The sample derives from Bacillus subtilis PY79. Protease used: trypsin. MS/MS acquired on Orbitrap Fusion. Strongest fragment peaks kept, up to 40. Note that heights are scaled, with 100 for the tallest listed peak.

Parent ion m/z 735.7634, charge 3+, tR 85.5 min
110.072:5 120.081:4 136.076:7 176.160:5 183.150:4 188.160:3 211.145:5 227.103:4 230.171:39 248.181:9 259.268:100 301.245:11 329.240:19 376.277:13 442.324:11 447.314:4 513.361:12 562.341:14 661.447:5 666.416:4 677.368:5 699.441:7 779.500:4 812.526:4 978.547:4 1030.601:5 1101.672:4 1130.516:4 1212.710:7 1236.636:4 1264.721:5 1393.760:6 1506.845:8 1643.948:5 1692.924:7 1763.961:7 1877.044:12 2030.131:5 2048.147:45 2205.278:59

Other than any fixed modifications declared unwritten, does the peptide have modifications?
Affirmative: a TMT 6/10/11-plex tag on the N-terminus, a TMT 6/10/11-plex tag on K9, deamidation on N10 and a TMT 6/10/11-plex tag on K13.

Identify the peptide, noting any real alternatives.
[TMT6plex]-VIAWLEETK[TMT6plex]N[Deamidated]GEK[TMT6plex]
Conf.: secure

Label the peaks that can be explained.
230.171	cleaved tag
301.245	a1
329.240	b1
376.277	y1
442.324	b2
513.361	b3
562.341	y3
677.368	y4
699.441	b4
812.526	b5
1264.721	y7
1393.760	y8
1506.845	y9
1643.948	b10
1692.924	y10
1763.961	y11
1877.044	y12
2205.278	p

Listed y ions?
y1, y3, y4, y7, y8, y9, y10, y11 and y12.

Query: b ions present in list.
b1, b2, b3, b4, b5 and b10.

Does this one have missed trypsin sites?
1 (after K9).

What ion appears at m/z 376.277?
The peak at m/z 376.277 is the ion y1, which here means the last residue (K), charge 1+.